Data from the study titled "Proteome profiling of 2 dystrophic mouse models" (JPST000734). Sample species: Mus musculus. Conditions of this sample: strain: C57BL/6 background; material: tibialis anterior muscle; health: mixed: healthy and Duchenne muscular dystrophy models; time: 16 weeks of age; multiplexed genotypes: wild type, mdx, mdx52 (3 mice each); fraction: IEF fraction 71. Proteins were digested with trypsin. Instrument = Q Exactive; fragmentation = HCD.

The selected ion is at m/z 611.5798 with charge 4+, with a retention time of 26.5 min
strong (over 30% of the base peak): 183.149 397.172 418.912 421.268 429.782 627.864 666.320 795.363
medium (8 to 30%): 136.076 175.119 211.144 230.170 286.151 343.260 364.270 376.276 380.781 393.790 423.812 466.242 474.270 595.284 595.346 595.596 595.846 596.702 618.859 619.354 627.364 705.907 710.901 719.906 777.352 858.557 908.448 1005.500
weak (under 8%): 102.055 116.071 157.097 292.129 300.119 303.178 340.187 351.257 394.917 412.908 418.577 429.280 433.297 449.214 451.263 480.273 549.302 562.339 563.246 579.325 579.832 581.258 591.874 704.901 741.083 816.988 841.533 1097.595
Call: (+229.16)-K(+229.16)RDPPSDPSPLEAEYQR
Probability: 0.99
Other contenders: n/a
Mods: a TMT 6/10/11-plex tag on the N-terminus and a TMT 6/10/11-plex tag on K1 | Chemical formula: C101[13C]8H173N27[15N]2O34 | Calculated monoisotopic mass: 2442.2909 Da | Precursor mass error: -0.3 ppm | Intensity explained: 74% | Bonds covered: 11 of 16 | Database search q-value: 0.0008 | Neutral mass: 2442.290 Da | Stretches of unproven order: K1-D3, P4-D7
Fragment ions:
| m/z | ion |
|---|---|
| 627.864 | b7 2+ |
| 429.782 | b3 2+ |
| 418.912 | b7 3+ |
| 421.268 | b3-NH3 2+ |
| 183.149 | int PL-CO |
| 795.363 | y6 |
| 397.172 | int DPPS |
| 666.320 | y5 |
| 230.170 | tag ion |
| 466.242 | y3 |
| 858.557 | b3 |
| 175.119 | y1 |
| 710.901 | b9-H2O 2+ |
| 908.448 | y7 |
| 211.144 | int PL |
| 136.076 | imm(Y) |
| 1005.500 | y8 |
| 595.284 | y4 |
| 719.906 | b9 2+ |
| 619.354 | b7-NH3 2+ |
| 286.151 | y2-NH3 |
| 618.859 | b7-H2O 2+ |
| 777.352 | y6-H2O |
| 451.263 | b8 3+ |
| 300.119 | int PSD |
| 841.533 | b3-NH3 |
| 340.187 | int PLE |
| 303.178 | y2 |
| 581.258 | int PPSDPS |
| 102.055 | imm(E) |
| 480.273 | b9 3+ |
| 292.129 | int YQ |
| 449.214 | y3-NH3 |